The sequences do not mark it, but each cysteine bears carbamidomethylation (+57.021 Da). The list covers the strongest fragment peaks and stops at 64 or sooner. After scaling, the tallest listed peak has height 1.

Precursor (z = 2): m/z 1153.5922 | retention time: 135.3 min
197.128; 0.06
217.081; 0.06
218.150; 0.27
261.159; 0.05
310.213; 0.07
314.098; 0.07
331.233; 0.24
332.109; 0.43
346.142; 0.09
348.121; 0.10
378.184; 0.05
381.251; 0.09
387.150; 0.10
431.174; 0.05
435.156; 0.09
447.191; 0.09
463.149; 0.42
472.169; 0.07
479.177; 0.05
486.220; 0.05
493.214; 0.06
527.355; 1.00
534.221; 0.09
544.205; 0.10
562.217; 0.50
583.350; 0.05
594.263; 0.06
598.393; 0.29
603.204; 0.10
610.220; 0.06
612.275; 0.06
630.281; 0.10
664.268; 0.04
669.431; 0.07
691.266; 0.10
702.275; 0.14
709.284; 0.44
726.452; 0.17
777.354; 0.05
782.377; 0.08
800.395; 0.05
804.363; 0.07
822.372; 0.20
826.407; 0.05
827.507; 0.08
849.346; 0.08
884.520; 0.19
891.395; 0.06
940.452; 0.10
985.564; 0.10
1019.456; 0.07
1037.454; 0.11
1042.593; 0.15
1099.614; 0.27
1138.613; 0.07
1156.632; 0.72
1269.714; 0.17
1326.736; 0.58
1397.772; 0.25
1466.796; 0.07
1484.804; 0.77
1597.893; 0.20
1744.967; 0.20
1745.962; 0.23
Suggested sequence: DTDMVFISAGLGGGTGTGAAPVIAK (confidence 99%)
Mods: none
Chemical formula: C100H164N26O34S
Calculated mass: 2305.1624 Da
Matched intensity: 86%
Backbone bonds with an ion: 20 of 24
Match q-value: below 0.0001
Measured neutral mass: 2305.170 Da
Stretches of unproven order: D1-T2, G16-T17, P21-V22, A24-K25
Ions assigned:
197.128; 0.06 internal PV
217.081; 0.06 b2
218.150; 0.27 y2
261.159; 0.05 internal FI
310.213; 0.07 internal PVI
314.098; 0.07 b3-H2O
331.233; 0.24 y3
332.109; 0.43 b3
346.142; 0.09 internal DMV
348.121; 0.10 internal TDM
378.184; 0.05 internal MVF
381.251; 0.09 internal APVI
387.150; 0.10 n/a
431.174; 0.05 n/a
435.156; 0.09 a4
447.191; 0.09 internal TDMV
463.149; 0.42 b4
472.169; 0.07 n/a
479.177; 0.05 n/a
486.220; 0.05 n/a
493.214; 0.06 internal DMVF
527.355; 1.00 y5
534.221; 0.09 a5
544.205; 0.10 b5-H2O
562.217; 0.50 b5
583.350; 0.05 n/a
594.263; 0.06 n/a
598.393; 0.29 y6
603.204; 0.10 n/a
610.220; 0.06 n/a
612.275; 0.06 n/a
630.281; 0.10 n/a
664.268; 0.04 n/a
669.431; 0.07 y7
691.266; 0.10 n/a
702.275; 0.14 n/a
709.284; 0.44 b6
726.452; 0.17 y8
777.354; 0.05 n/a
782.377; 0.08 n/a
800.395; 0.05 n/a
804.363; 0.07 b7-H2O
822.372; 0.20 b7
826.407; 0.05 n/a
827.507; 0.08 n/a
849.346; 0.08 n/a
884.520; 0.19 y10
891.395; 0.06 b8-H2O
940.452; 0.10 n/a
985.564; 0.10 y11
1019.456; 0.07 b10-H2O
1037.454; 0.11 b10
1042.593; 0.15 y12
1099.614; 0.27 y13
1138.613; 0.07 y14-H2O
1156.632; 0.72 y14
1269.714; 0.17 y15
1326.736; 0.58 y16
1397.772; 0.25 y17
1466.796; 0.07 y18-H2O
1484.804; 0.77 y18
1597.893; 0.20 y19
1744.967; 0.20 y20
1745.962; 0.23 y20 M+1

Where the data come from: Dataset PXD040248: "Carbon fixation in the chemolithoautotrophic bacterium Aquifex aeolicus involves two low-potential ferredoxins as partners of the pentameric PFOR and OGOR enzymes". Sample: Aquifex aeolicus. Proteins were subjected to digestion with trypsin. The mass spectrometer used was Q Exactive, with HCD as the fragmentation method.